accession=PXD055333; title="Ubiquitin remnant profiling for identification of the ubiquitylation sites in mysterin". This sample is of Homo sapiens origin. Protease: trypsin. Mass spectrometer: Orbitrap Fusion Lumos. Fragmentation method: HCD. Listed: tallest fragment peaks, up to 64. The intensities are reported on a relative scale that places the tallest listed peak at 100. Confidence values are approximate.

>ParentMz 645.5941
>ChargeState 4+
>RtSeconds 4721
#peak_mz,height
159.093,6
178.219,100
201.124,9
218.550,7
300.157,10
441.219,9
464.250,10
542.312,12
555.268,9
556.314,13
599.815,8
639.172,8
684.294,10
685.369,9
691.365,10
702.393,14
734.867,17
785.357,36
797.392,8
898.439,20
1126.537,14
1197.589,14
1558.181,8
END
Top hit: SALRQEK(gg)ALSAIADLLTNEHER (confident)
Modifications: a diglycine remnant of ubiquitin on K7; Monoisotopic mass: 2578.3463 Da; Precursor error: +0.4 ppm; Share of listed intensity explained: 50%; Protein match: Catenin delta-1 (CTNND1, O60716); Location: 704-725; Stretches of unproven order: S1-Q5, A8-L9, A11-I12, D14-L15, N18-E19, H20-R22
Peak assignments: 441.219 y3 | 684.294 y5 | 785.357 y6 | 898.439 y7 | 1126.537 y9 | 1197.589 y10 | 691.365 y12^2 | 734.867 y13^2 | 556.314 b5 | 685.369 b6 | 464.250 b7^2 | 555.268 y9-NH3^2 | 201.124 internal-LS